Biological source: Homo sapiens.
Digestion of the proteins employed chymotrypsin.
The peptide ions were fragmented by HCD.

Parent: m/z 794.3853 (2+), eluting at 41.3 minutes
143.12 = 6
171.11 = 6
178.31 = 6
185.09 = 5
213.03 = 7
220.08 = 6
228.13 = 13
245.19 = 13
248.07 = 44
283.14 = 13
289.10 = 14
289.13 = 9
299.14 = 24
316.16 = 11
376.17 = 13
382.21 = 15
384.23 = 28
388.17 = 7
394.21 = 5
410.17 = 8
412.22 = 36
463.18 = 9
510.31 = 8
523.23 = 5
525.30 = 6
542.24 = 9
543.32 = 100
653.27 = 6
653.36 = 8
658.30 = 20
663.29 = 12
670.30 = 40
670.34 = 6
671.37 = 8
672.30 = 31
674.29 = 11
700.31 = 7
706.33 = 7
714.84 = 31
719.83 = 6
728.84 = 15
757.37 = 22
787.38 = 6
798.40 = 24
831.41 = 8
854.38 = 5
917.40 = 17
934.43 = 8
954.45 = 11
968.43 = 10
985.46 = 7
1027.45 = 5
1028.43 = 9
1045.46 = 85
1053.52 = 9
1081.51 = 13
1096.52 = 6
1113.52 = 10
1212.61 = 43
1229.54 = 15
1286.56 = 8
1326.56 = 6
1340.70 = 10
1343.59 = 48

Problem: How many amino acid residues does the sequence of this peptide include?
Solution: The peptide has 15 residues.

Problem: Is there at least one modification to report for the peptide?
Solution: Yes, as follows: carbamidomethylation on C2 and carbamidomethylation on C8.

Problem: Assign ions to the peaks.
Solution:
- int. GI-CO, 143.12
- int. GI, 171.11
- int. PS, 185.09
- a_2, 220.08
- int. QV, 228.13
- y_2, 245.19
- b_2, 248.07
- int. PGQ, 283.14
- int. C[Carbamidomethyl]Q, 289.10
- int. C[Carbamidomethyl]K, 289.13
- int. PSGG, 299.14
- b_3, 376.17
- int. PGQV, 382.21
- int. QVC[Carbamidomethyl], 388.17
- int. PSGGI, 412.22
- b_9++, 523.23
- y_6-H2O, 525.30
- int. PGQVC[Carbamidomethyl], 542.24
- y_6, 543.32
- y_7-H2O, 653.36
- b_6, 658.30
- b_13-H2O++, 663.29
- int. PGQVC[Carbamidomethyl]Q, 670.30
- y_7, 671.37
- b_13++, 672.30
- b_14-H2O++, 719.83
- b_14++, 728.84
- b_7, 757.37
- y_8, 831.41
- b_8, 917.40
- b_9-H2O, 1027.45
- b_9-NH3, 1028.43
- b_9, 1045.46
- y_12, 1212.61
- b_11, 1229.54
- b_12, 1286.56
- b_13-NH3, 1326.56
- y_13, 1340.70
- b_13, 1343.59

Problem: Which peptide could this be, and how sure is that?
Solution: SC[Carbamidomethyl]KPGQVC[Carbamidomethyl]QPSGGIL 99%